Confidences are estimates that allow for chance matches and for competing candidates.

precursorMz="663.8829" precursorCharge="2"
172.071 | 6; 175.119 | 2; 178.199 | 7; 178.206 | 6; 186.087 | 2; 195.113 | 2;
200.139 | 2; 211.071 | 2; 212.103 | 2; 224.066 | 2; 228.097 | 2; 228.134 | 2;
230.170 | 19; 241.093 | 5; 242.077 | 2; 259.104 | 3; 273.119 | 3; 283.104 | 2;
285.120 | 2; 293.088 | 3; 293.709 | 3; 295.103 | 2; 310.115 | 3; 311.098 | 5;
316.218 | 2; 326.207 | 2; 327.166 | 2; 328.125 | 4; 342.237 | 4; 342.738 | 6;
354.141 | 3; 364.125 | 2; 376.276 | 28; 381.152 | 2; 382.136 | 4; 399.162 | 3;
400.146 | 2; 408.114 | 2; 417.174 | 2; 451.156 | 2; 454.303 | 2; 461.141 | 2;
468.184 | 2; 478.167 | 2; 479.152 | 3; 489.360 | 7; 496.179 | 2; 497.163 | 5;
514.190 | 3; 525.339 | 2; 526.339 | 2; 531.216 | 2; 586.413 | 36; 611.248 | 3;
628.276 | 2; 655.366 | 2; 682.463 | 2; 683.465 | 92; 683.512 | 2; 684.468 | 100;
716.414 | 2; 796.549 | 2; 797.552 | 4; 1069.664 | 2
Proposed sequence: NGSSANIPPLK[TMT6plex] (prob. 99%)
Modified residues: a TMT 6/10/11-plex tag on K11
Elemental formula: C55[13C]4H100N15[15N]O18
Theoretical neutral mass: 1325.7506 Da
Matched intensity: 52%
Cleavages seen: 8 of 10
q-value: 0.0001
Protein match: Clustered mitochondria protein homolog (Cluh, Q5SW19)
Position in protein: 1216-1226
Taxon: Mus musculus
Measured neutral mass: 1325.751 Da
Order taken from the database: N1-G2, S4-A5
Matched peaks: 376.276 (y(1)); 489.360 (y(2)); 586.413 (y(3)); 683.465 (y(4)); 796.549 (y(5)); 172.071 (b(2)); 259.104 (b(3)); 417.174 (b(5)); 531.216 (b(6)); 241.093 (b(3)-H2O); 242.077 (b(3)-NH3); 328.125 (b(4)-H2O); 399.162 (b(5)-H2O); 400.146 (b(5)-NH3); 514.190 (b(6)-NH3); 655.366 (precursor-NH3++); 186.087 (int AN); 195.113 (int PP); 200.139 (int NI-CO); 228.134 (int NI); 273.119 (int SAN); 230.170 (tag ion)

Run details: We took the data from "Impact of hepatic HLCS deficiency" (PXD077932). The sample under study is from Mus musculus. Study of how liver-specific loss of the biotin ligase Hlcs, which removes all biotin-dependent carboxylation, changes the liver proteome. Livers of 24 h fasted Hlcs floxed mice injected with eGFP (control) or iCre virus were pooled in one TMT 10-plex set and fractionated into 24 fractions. The sample: run type: fraction series; material: liver; genotype: Hlcs floxed; time: 24 h fasted; tmt mix: eGFP-injected control and iCre-injected Hlcs liver knockout; fraction: 16. Protease: trypsin. Data were collected with HCD fragmentation on Orbitrap Fusion Lumos.